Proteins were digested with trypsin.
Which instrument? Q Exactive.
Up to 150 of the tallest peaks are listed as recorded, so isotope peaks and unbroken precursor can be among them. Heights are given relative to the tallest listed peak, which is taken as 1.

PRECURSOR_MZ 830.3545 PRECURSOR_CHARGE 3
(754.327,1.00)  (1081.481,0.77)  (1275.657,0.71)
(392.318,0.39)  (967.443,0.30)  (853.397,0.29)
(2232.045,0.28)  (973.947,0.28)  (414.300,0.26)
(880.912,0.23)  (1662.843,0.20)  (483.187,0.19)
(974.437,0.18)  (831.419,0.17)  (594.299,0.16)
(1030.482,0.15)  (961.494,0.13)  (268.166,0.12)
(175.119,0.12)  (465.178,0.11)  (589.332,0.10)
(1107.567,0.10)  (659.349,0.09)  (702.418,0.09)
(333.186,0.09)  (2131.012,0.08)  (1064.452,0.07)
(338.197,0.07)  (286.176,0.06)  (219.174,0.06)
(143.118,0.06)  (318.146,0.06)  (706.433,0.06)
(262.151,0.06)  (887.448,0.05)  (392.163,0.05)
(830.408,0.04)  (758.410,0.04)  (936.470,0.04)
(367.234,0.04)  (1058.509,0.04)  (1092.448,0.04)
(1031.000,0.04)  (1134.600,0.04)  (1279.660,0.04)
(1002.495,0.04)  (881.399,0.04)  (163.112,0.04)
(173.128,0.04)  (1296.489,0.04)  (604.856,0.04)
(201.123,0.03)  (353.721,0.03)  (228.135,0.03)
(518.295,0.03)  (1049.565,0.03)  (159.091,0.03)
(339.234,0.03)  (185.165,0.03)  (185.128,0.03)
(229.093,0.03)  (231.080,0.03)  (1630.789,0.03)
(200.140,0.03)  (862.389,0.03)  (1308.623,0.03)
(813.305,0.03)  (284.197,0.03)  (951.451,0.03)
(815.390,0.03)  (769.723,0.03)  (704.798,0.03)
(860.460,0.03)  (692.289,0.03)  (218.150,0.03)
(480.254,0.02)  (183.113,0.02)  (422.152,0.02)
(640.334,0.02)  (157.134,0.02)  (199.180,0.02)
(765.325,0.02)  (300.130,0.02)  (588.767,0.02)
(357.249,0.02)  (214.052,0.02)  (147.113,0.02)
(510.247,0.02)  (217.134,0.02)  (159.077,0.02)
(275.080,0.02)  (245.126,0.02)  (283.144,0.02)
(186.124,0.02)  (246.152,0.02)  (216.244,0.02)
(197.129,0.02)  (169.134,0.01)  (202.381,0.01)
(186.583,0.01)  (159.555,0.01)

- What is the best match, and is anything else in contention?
  FSTM[Oxidation]PFM[Oxidation]FC[Carbamidomethyl]NINNVC[Carbamidomethyl]NFASR (prob. 0.99)

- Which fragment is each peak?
  m/z 175.119: y1
m/z 245.126: y2-NH3
m/z 262.151: y2
m/z 318.146: b3-H2O
m/z 333.186: y3
m/z 392.163: int(M[Oxidation]PF)
m/z 422.152: int(FC[Carbamidomethyl]N)
m/z 465.178: b4-H2O
m/z 480.254: y4
m/z 483.187: b4
m/z 594.299: y5
m/z 754.327: y6
m/z 813.305: int(PFM[Oxidation]FC[Carbamidomethyl]N)
m/z 853.397: y7
m/z 967.443: y8
m/z 1064.452: y9-NH3
m/z 1081.481: y9
m/z 1308.623: y11

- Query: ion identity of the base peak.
  mz=754.327; ion=y6; description=the last 6 residues (CNFASR), charge 1+

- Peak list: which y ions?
  y1, y2, y3, y4, y5, y6, y7, y8, y9 and y11.

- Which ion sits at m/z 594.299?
  Assignment for m/z 594.299: y5, i.e. the last 5 residues (NFASR), charge 1+.

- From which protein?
  Collagen alpha-5(IV) chain (COL4A5, P29400), residues 1513 to 1532.